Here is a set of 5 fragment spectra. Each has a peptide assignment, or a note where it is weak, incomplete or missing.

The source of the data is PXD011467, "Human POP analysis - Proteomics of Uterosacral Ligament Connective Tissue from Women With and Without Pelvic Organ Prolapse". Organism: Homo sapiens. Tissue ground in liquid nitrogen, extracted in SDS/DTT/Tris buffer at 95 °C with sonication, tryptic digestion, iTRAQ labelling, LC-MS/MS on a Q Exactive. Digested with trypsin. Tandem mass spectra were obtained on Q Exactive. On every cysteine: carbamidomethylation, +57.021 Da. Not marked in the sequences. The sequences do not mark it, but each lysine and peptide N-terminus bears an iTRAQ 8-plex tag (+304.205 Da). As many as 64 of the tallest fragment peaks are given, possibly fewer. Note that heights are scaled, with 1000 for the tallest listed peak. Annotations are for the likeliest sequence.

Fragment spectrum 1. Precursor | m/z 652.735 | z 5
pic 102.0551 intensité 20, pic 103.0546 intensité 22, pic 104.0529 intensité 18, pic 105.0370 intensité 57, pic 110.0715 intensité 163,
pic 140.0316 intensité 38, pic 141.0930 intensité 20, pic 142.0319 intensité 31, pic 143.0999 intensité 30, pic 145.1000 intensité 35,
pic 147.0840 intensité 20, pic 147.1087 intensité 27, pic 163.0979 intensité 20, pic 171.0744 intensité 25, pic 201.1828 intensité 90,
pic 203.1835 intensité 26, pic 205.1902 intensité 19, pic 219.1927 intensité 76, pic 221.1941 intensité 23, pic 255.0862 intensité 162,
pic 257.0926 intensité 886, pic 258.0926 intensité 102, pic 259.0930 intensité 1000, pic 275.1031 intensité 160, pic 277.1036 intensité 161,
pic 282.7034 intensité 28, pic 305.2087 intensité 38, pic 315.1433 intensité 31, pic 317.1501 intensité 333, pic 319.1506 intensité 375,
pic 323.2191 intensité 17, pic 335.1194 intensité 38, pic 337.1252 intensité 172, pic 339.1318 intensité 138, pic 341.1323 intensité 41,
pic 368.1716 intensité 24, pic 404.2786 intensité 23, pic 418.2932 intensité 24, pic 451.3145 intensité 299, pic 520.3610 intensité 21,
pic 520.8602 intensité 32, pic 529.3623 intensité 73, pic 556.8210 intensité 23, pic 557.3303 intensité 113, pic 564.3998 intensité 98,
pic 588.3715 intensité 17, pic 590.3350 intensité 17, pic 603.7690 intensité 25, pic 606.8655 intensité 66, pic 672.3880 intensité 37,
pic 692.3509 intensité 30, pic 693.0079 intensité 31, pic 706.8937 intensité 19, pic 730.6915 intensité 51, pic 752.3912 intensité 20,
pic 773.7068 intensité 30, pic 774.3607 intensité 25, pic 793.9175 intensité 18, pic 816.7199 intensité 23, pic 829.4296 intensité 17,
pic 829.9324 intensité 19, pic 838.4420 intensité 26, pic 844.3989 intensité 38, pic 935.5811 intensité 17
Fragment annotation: y1 (451.3145); y2 (564.3998); y2(2+) (282.7034); b1 (418.2932); b7(2+) (557.3303); b8(2+) (606.8655); b9(2+) (672.3880); b10(2+) (752.3912); b12(2+) (838.4420); b15(3+) (692.3509); b16(3+) (730.6915); b17(3+) (773.7068); b18(3+) (816.7199); b11-H2O(2+) (793.9175); b12-H2O(2+) (829.4296); b12-NH3(2+) (829.9324); immonium E (102.0551); immonium M (104.0529); immonium H (110.0715)
Rank 1: LVRPEVDVMCTAFHDN(deam)EETFLK - fair, 65% / LVRPEVDVMCTAFHDNEETFLK with an M+1 precursor - speculative, 20% / another sequence or form - speculative, 15%
Neutral mass: 3258.639 Da

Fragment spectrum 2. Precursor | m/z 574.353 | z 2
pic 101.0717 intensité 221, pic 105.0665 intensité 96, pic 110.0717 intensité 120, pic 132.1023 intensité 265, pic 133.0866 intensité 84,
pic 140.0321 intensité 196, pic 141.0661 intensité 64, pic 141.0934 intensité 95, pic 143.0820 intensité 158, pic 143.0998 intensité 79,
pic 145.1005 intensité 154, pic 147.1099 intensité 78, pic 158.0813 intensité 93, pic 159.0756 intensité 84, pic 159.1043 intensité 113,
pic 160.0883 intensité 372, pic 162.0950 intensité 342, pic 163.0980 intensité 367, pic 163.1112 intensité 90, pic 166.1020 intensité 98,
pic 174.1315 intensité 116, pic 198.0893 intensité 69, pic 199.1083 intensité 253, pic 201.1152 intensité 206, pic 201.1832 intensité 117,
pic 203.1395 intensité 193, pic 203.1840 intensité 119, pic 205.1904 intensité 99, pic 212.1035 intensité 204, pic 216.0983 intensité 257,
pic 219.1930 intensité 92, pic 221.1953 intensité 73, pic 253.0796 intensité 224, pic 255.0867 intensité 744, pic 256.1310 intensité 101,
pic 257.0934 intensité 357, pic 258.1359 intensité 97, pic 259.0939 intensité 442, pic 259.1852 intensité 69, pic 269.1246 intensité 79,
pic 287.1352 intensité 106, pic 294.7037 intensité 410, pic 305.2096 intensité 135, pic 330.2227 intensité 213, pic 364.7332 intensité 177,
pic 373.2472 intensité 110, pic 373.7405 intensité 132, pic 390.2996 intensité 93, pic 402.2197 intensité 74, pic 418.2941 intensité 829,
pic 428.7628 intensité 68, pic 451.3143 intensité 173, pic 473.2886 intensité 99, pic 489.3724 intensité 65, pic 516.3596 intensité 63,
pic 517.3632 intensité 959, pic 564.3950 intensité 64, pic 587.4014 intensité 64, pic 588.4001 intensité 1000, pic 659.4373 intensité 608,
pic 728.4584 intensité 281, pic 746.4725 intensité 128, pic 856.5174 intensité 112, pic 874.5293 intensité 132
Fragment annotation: y1 (132.1023); y2 (203.1395); b1 (418.2941); b2 (517.3632); b3 (588.4001); b4 (659.4373); b5 (746.4725); b6 (874.5293); b5-H2O (728.4584); b6-H2O (856.5174); a1 (390.2996); a2 (489.3724); int ASQ-H2O (269.1246); int ASQ (287.1352); immonium Q (101.0717); intact tag (305.2096)
Rank 1: LVAASQAAL - firm, 99%
Neutral mass: 1146.691 Da
Residues the ladder does not order: none

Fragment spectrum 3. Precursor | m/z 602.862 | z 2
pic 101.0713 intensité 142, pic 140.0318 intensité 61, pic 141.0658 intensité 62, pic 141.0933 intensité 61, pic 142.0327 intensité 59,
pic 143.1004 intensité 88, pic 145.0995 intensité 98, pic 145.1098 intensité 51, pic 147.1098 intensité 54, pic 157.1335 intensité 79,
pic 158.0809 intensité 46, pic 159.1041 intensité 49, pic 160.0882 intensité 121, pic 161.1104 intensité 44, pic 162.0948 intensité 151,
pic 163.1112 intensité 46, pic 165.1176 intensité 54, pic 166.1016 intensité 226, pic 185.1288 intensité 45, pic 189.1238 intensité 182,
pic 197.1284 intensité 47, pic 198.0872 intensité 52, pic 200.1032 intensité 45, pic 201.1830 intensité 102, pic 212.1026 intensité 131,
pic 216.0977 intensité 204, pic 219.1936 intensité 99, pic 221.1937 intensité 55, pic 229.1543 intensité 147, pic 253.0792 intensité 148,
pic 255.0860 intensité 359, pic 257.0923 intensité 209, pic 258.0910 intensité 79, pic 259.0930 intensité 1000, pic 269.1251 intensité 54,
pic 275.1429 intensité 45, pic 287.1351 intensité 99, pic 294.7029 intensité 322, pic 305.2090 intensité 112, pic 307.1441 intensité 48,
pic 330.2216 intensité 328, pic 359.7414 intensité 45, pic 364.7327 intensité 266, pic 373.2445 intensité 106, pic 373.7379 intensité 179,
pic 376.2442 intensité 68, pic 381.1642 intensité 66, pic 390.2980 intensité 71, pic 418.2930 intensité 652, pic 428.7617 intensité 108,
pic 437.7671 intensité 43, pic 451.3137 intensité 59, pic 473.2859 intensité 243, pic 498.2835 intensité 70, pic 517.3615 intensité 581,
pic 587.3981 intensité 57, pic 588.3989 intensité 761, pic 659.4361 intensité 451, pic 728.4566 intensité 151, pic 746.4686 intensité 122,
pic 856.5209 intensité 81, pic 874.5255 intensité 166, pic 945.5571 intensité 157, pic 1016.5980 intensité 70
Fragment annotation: y2 (189.1238); b1 (418.2930); b2 (517.3615); b3 (588.3989); b4 (659.4361); b5 (746.4686); b6 (874.5255); b7 (945.5571); b8 (1016.5980); b5-H2O (728.4566); b6-H2O (856.5209); a1 (390.2980); int ASQ-H2O (269.1251); int ASQ (287.1351); immonium Q (101.0713); intact tag (305.2090)
Rank 1: LVAASQAALG - firm, 99%
Neutral mass: 1203.709 Da
Residues the ladder does not order: L9-G10

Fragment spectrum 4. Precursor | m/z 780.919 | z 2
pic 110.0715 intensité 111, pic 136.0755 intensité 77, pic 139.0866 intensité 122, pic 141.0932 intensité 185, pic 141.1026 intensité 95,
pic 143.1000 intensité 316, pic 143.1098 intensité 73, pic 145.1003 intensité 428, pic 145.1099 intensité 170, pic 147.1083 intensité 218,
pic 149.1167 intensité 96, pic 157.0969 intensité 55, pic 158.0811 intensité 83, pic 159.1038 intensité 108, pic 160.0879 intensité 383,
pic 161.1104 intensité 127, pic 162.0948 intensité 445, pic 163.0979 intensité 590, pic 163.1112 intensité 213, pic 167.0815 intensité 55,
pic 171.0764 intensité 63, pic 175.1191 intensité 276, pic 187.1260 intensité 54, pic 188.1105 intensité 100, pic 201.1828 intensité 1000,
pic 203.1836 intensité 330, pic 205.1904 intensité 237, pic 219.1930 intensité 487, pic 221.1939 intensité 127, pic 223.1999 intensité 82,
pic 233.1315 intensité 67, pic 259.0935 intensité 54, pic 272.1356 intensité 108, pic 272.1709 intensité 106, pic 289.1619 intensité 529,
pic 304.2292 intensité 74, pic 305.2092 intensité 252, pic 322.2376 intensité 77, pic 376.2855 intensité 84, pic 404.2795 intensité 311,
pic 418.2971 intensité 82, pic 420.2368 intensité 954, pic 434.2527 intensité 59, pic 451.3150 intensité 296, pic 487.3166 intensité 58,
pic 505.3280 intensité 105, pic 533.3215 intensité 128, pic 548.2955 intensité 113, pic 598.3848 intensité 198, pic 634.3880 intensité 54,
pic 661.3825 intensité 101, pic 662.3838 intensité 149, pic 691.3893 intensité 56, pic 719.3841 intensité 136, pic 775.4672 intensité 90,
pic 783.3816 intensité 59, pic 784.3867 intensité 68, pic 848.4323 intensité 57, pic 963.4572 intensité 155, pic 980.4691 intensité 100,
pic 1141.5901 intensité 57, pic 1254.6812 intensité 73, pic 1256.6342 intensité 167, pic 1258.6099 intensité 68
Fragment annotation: y1 (451.3150); y2 (598.3848); y7 (1141.5901); b1 (420.2368); b2 (533.3215); b4 (719.3841); b5 (848.4323); b6 (963.4572); a2 (505.3280); a4 (691.3893); intact tag (305.2092)
Rank 1: DLGEEN(deam)FK - firm, 99%
Neutral mass: 1559.823 Da
Residues the ladder does not order: G3-E4

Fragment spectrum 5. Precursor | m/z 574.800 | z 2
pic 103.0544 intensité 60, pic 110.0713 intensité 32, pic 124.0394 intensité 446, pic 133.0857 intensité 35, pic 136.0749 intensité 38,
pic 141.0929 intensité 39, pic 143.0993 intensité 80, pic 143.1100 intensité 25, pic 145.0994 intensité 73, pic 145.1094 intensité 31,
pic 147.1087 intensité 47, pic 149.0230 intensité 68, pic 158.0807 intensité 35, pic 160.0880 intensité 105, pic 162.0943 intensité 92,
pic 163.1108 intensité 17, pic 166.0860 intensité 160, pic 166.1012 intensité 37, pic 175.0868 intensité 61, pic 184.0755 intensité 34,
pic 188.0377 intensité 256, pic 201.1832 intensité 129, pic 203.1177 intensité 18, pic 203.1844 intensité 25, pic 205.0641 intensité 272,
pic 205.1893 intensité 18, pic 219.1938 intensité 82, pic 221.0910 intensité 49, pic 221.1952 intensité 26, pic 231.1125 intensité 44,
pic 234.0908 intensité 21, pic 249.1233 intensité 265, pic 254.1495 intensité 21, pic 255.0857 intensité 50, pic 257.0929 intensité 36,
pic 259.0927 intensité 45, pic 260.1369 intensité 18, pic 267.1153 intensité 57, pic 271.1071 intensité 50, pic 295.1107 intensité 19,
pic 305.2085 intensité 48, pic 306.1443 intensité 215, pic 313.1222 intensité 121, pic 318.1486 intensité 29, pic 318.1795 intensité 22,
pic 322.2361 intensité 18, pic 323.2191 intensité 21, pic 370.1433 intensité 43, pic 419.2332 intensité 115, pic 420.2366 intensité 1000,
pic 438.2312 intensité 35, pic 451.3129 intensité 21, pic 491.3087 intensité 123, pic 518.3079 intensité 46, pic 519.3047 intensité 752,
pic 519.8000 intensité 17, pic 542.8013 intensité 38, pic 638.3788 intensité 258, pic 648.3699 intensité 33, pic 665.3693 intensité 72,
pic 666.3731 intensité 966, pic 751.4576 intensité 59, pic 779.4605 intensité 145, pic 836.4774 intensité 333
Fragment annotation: y1 (166.0860); y2 (313.1222); y3 (370.1433); b1 (420.2366); b2 (519.3047); b3 (666.3731); b4 (779.4605); b5 (836.4774); y2-CH4SO (249.1233); y2-H2O (295.1107); y3-CH4SO (306.1443); b3-H2O (648.3699); a2 (491.3087); a3 (638.3788); precursor-CH4SO(2+) (542.8013); int GM(ox) (205.0641); int LGM(ox) (318.1486); int FLG (318.1795)
Rank 1: DVFLGM(ox)F - firm, 99%
Neutral mass: 1147.585 Da
Residues the ladder does not order: none